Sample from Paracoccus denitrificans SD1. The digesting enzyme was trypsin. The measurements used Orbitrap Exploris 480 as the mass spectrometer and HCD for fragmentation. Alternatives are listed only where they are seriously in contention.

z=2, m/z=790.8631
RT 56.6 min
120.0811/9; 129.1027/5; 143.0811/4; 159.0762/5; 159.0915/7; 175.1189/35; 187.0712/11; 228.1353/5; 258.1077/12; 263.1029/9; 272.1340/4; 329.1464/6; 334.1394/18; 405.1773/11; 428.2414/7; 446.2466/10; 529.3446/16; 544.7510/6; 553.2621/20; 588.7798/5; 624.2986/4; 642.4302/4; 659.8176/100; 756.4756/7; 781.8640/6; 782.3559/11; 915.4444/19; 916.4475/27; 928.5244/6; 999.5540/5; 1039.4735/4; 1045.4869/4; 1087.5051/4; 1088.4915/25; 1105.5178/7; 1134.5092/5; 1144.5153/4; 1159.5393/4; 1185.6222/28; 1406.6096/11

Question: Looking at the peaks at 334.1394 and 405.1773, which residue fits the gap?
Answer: Here the gap is 71.0379, a match for alanine (A) with its residue mass of 71.0371.

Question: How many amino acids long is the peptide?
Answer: Residues: 13.

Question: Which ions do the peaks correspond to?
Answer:
y1 +R 175.1189
y3 +RD 446.2466
y8 1105.5178
y8(2+) 553.2621
y9(2+) +A 588.7798
y10(2+) +A 624.2986
y11(2+) +A 659.8176
b2 +FD 263.1029
b3 +A 334.1394
b4 +A 405.1773
b12 1406.6096
y2-18 272.1340
y8-18 1087.5051
y8-17 1088.4915
y8-17(2+) 544.7510
parent-18(2+) 781.8640
parent-17(2+) 782.3559
int. AA 143.0811
int. DA-28 159.0762
int. DA 187.0712
int. DAA 258.1077
int. DAAA 329.1464
F immonium 120.0811
W immonium 159.0915

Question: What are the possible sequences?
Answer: FDAAAPNWFDRDR (very strong, 99%)

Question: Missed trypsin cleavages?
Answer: It contains 1, located after R11.

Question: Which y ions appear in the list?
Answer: y1, y3, y8, y9, y10 and y11.

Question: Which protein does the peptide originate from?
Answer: Transketolase (Pden_1275, A1B1I6), residues 56 to 68.